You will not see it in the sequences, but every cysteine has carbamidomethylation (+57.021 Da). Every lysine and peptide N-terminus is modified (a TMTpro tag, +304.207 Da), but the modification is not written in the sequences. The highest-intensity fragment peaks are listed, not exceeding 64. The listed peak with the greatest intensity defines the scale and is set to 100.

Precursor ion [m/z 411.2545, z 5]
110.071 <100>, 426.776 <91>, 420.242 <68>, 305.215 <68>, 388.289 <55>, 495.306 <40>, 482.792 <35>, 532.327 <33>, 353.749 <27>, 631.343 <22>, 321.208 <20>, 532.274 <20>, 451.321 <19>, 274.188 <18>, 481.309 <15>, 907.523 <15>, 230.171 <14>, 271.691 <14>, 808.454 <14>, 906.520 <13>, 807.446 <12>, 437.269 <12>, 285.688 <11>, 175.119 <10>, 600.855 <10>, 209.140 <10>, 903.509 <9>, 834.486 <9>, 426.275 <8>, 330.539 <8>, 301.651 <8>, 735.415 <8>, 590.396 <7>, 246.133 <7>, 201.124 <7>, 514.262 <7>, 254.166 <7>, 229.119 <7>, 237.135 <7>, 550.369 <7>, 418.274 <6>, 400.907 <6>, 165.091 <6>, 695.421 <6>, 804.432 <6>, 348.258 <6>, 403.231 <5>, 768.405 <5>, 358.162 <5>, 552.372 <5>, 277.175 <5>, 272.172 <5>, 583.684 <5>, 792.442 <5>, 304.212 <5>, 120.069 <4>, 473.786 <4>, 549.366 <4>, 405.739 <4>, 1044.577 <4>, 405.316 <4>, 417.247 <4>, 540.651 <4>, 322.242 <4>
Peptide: DKHVEEVRK
ID confidence: firm, 99%
Runners-up: none
Formula: C72[13C]21H157N19[15N]6O25 | Calculated mass: 2051.2309 Da | Precursor mass error: +2.5 ppm | Cleavages seen: 8 of 8 | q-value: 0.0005 | Protein match: Stathmin (Stmn1, P54227) | Organism: Mus musculus | Order taken from the database: none
Labelled peaks: 110.071 = Imm-H, 201.124 = internal VE-CO, 209.140 = internal HV-CO, 229.119 = internal VE, 237.135 = internal HV, 304.212 = y2++, 305.215 = cleaved tag, 330.539 = b3+++, 353.749 = y3++, 358.162 = internal VEE, 400.907 = y7+++, 418.274 = y4++, 420.242 = b1, 426.776 = b2++, 451.321 = y1, 473.786 = y5-H2O++, 482.792 = y5++, 495.306 = b3++, 514.262 = internal EEVR, 532.327 = y6++, 590.396 = y2-NH3, 600.855 = y7++

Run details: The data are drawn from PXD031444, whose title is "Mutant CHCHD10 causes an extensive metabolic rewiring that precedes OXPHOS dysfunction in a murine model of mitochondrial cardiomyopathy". Sampled organism(s): Mus musculus. Sample conditions: material: heart. Protein cleavage by trypsin. Fragment spectra were generated by HCD and measured on Orbitrap Fusion Lumos.